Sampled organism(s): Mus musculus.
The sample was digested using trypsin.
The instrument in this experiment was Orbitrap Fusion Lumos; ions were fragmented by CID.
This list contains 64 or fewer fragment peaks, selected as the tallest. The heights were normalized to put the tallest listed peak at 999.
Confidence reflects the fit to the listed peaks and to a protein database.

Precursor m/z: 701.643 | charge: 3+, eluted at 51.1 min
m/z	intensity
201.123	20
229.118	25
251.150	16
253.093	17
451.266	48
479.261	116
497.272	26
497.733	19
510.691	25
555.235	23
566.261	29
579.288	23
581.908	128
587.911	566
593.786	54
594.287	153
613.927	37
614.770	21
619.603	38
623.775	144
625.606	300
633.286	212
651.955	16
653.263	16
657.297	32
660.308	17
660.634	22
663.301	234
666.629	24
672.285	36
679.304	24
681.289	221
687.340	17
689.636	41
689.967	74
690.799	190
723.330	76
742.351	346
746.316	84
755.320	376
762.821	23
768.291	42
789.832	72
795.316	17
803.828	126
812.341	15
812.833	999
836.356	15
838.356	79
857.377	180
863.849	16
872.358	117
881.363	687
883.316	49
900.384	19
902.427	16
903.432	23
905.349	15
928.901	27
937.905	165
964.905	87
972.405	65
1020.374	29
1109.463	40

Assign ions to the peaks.
201.12: a2; 229.12: b2; 251.15: internal-LH; 253.09: internal-HN[+0.9840]; 451.27: a4; 479.26: b4; 497.73: b8++; 555.24: y8++; 566.26: b9++; 579.29: y4; 587.91: y13+++; 594.29: b5; 614.77: b10-H2O++; 623.78: b10++; 625.61: y14+++; 633.29: y9++; 663.30: y15+++; 672.29: b11-H2O++; 681.29: b11++; 690.80: y10++; 723.33: b6; 742.35: y5; 746.32: y11-H2O++; 755.32: y11++; 762.82: b12++; 803.83: y12-H2O++; 812.83: y12++; 836.36: b13++; 838.36: b7; 857.38: y6; 872.36: y13-H2O++; 881.36: y13++; 900.38: b14++; 928.90: y14-H2O++; 937.91: y14++; 964.91: b15++; 972.41: y7; 1109.46: y8

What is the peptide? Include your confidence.
#1 DLLHN[+0.9840]EDRHDDYFQER: 99%